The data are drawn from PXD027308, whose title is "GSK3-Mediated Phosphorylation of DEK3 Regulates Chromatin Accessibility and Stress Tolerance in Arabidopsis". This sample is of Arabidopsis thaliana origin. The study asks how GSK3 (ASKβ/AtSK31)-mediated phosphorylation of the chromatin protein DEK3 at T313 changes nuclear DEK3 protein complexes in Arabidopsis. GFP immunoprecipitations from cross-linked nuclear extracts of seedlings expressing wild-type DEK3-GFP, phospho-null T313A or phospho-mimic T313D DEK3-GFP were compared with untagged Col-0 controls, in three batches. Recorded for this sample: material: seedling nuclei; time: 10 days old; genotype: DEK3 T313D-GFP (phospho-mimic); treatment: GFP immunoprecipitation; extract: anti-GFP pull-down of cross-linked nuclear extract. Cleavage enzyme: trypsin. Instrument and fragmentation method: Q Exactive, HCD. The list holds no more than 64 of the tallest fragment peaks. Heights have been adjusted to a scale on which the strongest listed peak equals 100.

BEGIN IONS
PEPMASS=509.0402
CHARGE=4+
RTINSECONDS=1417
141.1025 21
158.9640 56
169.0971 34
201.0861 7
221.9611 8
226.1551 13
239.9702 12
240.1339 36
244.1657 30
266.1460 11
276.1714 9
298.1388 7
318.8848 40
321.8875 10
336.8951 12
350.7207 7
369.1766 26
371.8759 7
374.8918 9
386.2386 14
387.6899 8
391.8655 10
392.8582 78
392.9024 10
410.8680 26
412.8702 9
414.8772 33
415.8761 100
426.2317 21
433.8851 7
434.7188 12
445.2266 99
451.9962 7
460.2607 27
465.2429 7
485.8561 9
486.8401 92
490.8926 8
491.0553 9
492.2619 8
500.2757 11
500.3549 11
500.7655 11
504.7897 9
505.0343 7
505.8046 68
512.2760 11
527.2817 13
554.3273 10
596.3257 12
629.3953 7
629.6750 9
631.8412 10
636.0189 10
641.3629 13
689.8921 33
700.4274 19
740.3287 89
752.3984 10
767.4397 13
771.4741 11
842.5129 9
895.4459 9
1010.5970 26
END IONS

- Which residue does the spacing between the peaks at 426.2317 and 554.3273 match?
  Spacing 128.0956 -> lysine (K), residue mass 128.0950.

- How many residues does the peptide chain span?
  20 residues.

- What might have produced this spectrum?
  KPAEKTPAAEPAAAAEKKPK
ID confidence: secure, 99%
Next best: -

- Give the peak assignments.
  b2 226.1551
internal-PAA 240.1339
y2 244.1657
internal-PAE 298.1388
y6^2+ 350.7207
internal-PAAE 369.1766
y7^2+ 386.2386
b4 426.2317
y14^3+ 460.2607
y4 500.3549
precursor-NH3^4+ 504.7897
y10^2+ 505.8046
b10^2+ 512.2760
internal-PAEKT 527.2817
b5 554.3273
b12^2+ 596.3257
y5 629.3953
b19^3+ 629.6750
b13^2+ 631.8412
y13^2+ 641.3629
y14^2+ 689.8921
y6 700.4274
y7 771.4741
y8 842.5129
y10 1010.5970

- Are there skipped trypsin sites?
  missed=2; after K5 and K17.

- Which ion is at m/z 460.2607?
  For m/z 460.2607, the assignment is y14^3+: the last 14 residues (PAAEPAAAAEKKPK), charge 3+.